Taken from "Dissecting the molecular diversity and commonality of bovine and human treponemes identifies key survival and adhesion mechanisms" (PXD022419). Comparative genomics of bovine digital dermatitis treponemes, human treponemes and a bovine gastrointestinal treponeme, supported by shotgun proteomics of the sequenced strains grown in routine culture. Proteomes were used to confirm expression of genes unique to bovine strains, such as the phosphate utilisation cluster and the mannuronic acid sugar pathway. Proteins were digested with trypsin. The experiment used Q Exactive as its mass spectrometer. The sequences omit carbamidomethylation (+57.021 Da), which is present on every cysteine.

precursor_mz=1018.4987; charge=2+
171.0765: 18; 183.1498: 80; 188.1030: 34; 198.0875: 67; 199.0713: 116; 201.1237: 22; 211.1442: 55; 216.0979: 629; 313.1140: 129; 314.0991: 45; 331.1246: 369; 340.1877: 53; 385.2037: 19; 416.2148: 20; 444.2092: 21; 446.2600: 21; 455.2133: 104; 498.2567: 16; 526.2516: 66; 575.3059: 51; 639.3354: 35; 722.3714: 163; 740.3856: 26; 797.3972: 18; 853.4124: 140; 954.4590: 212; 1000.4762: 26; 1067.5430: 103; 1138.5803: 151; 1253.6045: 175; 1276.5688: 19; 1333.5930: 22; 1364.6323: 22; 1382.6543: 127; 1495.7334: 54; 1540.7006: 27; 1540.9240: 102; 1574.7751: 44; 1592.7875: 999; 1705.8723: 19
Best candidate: NTDIPLEDALTMFEEGIK - 0.99
Modifications: none
Formula: C89H142N20O32S
Calculated monoisotopic mass: 2034.9820 Da
Precursor mass error: +0.4 ppm
Cleavages seen: 13 of 17
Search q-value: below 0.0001
Source protein: Exodeoxyribonuclease 7 small subunit (xseB, A0A0B7GUZ3)
Order not shown by the fragments: N1-T2, E15-K18
Assignments:
  183.1498 internal-IP-CO
  188.1030 a(2)
  198.0875 b(2)-H2O
  199.0713 b(2)-NH3
  211.1442 internal-IP
  216.0979 b(2)
  313.1140 b(3)-H2O
  314.0991 b(3)-NH3
  331.1246 b(3)
  340.1877 internal-PLE
  416.2148 a(4)
  444.2092 b(4)
  446.2600 y(4)
  455.2133 internal-PLED
  526.2516 internal-PLEDA
  575.3059 y(5)
  639.3354 internal-PLEDAL
  722.3714 y(6)
  853.4124 y(7)
  954.4590 y(8)
  1067.5430 y(9)
  1138.5803 y(10)
  1253.6045 y(11)
  1364.6323 y(12)-H2O
  1382.6543 y(12)
  1495.7334 y(13)
  1574.7751 y(14)-H2O
  1592.7875 y(14)
  1705.8723 y(15)